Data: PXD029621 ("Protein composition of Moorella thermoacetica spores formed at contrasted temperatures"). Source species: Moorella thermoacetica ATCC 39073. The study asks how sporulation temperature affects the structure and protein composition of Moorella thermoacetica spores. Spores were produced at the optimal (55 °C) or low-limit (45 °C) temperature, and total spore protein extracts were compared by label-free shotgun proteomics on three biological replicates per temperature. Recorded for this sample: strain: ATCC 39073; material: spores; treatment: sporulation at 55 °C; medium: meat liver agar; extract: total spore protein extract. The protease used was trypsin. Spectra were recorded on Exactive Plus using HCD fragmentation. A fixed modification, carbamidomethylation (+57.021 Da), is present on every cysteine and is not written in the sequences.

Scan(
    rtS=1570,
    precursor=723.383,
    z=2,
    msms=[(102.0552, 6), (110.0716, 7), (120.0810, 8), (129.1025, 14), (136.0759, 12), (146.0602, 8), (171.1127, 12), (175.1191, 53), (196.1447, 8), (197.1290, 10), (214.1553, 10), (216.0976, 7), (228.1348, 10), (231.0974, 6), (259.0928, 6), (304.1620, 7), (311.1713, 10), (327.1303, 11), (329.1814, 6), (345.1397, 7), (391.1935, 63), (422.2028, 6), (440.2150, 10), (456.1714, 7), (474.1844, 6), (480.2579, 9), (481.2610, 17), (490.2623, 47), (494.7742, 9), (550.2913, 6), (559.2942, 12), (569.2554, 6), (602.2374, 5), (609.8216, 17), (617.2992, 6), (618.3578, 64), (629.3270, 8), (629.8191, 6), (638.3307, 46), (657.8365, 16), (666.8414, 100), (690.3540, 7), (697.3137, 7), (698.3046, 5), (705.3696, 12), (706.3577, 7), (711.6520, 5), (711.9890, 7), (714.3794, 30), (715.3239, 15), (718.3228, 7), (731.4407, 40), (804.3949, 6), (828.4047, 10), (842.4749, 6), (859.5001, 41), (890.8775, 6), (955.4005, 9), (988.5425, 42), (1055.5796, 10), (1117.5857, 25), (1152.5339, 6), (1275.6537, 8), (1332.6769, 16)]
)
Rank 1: IGGTEEQIKVSER (confidence 0.99)
Modified residues: none | Calculated monoisotopic mass: 1444.7522 Da
Annotated peaks:
| m/z | ion |
|---|---|
| 102.0552 | E immonium |
| 171.1127 | b2 |
| 175.1191 | y1 |
| 216.0976 | internal GGT |
| 228.1348 | b3 |
| 231.0974 | internal TE |
| 259.0928 | internal EE |
| 304.1620 | y2 |
| 311.1713 | b4-H2O |
| 329.1814 | b4 |
| 345.1397 | internal GGTE |
| 391.1935 | y3 |
| 440.2150 | b5-H2O |
| 490.2623 | y4 |
| 494.7742 | y8^2 |
| 550.2913 | y9-H2O^2 |
| 559.2942 | y9^2 |
| 569.2554 | b6-H2O |
| 609.8216 | y10^2 |
| 618.3578 | y5 |
| 629.3270 | y11-H2O^2 |
| 629.8191 | y11-NH3^2 |
| 638.3307 | y11^2 |
| 657.8365 | y12-H2O^2 |
| 666.8414 | y12^2 |
| 697.3137 | b7-H2O |
| 698.3046 | b7-NH3 |
| 714.3794 | prec-H2O^2 |
| 715.3239 | b7 |
| 731.4407 | y6 |
| 828.4047 | b8 |
| 842.4749 | y7-NH3 |
| 859.5001 | y7 |
| 988.5425 | y8 |
| 1055.5796 | b10 |
| 1117.5857 | y9 |
| 1275.6537 | y11 |
| 1332.6769 | y12 |